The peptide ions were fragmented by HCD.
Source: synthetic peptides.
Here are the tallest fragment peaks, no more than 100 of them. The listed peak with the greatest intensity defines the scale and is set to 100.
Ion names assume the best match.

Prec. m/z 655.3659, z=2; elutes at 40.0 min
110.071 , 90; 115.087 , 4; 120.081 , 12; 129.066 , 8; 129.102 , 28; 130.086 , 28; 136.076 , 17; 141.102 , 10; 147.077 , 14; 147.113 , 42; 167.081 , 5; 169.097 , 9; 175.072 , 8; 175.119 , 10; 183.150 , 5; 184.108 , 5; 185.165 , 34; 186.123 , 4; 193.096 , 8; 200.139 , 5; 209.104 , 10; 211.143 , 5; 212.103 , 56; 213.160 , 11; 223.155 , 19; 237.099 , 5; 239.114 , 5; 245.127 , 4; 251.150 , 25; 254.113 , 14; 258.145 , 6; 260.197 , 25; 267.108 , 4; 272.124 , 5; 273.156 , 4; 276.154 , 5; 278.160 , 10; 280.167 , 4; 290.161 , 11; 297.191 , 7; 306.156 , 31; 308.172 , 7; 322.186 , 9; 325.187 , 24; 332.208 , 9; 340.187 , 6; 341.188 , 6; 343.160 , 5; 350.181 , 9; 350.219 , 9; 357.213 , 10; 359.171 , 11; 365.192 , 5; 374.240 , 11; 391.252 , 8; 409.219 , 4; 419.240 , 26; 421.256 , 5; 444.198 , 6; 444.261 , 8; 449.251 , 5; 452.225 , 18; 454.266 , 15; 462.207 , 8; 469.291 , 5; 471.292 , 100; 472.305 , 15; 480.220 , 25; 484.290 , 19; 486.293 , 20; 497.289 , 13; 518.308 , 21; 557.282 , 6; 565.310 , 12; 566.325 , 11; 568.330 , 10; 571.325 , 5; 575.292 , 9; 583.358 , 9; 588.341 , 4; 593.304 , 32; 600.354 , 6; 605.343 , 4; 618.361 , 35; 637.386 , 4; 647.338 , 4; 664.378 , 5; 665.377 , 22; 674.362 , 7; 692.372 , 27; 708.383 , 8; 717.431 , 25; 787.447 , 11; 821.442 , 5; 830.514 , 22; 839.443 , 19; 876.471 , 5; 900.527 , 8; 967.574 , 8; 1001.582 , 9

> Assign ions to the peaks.
imm H at 110.071, imm F at 120.081, y1-H2O at 129.102, y1-NH3 at 130.086, internal PA-CO at 141.102, a2 at 147.077, y1 at 147.113, internal PA at 169.097, b2 at 175.072, internal PN-CO at 184.108, internal LV-CO at 185.165, internal AH at 209.104, internal PN at 212.103, internal LV at 213.160, internal HL-CO at 223.155, internal FP at 245.127, internal HL at 251.150, b3-H2O at 254.113, y2 at 260.197, b3 at 272.124, internal PAH at 306.156, internal AHL at 322.186, internal PNI at 325.187, b4 at 343.160, internal HLV at 350.219, y3-NH3 at 357.213, internal FPN at 359.171, y3 at 374.240, internal PAHL at 419.240, internal AHLV at 421.256, a5 at 452.225, y4-NH3 at 454.266, b5-H2O at 462.207, y4 at 471.292, b5 at 480.220, y8^2 at 484.290, internal HLVF at 497.289, internal PAHLV at 518.308, a6 at 565.310, y10^2 at 568.330, b6-H2O at 575.292, b6 at 593.304, y5 at 618.361, a7 at 664.378, internal PAHLVF at 665.377, b7-H2O at 674.362, b7 at 692.372, y6 at 717.431, y7 at 830.514, b8 at 839.443, y8 at 967.574

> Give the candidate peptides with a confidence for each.
SSPAHLVFPNIK
Chance of being right: 99%
Probable co-eluting peptide: GIHTLGFPPTIR, 2+, precursor 654.88. Ions: y1 at 175.119, b3 at 308.172, b4 at 409.219, y5 at 583.358, y7 at 787.447, y8 at 900.527, y9 at 1001.582